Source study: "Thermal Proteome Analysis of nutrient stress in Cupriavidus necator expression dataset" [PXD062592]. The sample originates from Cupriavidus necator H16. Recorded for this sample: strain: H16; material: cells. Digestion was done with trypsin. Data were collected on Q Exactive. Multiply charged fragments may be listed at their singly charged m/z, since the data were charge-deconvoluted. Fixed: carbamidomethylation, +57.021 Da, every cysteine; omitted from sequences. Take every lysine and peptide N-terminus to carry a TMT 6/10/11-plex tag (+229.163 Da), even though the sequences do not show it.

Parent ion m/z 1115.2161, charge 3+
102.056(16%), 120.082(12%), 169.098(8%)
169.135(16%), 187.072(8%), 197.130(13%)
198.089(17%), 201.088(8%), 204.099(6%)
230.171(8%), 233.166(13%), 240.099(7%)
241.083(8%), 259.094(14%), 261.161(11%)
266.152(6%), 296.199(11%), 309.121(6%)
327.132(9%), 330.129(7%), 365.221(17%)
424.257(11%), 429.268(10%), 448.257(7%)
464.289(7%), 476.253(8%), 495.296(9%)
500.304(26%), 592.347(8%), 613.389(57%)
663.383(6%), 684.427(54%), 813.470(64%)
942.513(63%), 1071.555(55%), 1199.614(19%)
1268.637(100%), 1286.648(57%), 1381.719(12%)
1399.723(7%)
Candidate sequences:
- AQAIAEEEQSLFIEPAPVVQATTEGEGDNA (high)
Modified residues: only the fixed ones
Intensity explained: 94%
Cleavages seen: 11 of 29
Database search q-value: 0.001
Species: Cupriavidus necator
Order not fixed by the main ion series: A1-Q2, F12-D28, N29-A30
Marked peaks: 102.06 Imm-E, 120.08 Imm-F, 169.10 int(PA), 169.14 int(PV-CO), 187.07 y2-NH3, 197.13 int(PV), 201.09 int(AE), 204.10 y2, 230.17 intact tag, 233.17 int(LF-CO), 241.08 int(EE-H2O), 259.09 int(EE), 261.16 int(LF), 266.15 int(PAP), 296.20 int(PVV), 330.13 int(AEE), 365.22 int(PAPV), 424.26 int(PVVQ), 429.27 b2, 464.29 int(PAPVV), 476.25 int(QSLF), 495.30 int(PVVQA), 500.30 b3, 592.35 int(PAPVVQ), 613.39 b4, 684.43 b5, 813.47 b6, 942.51 b7, 1071.56 b8, 1199.61 b9, 1268.64 b10-H2O, 1286.65 b10, 1381.72 b11-H2O, 1399.72 b11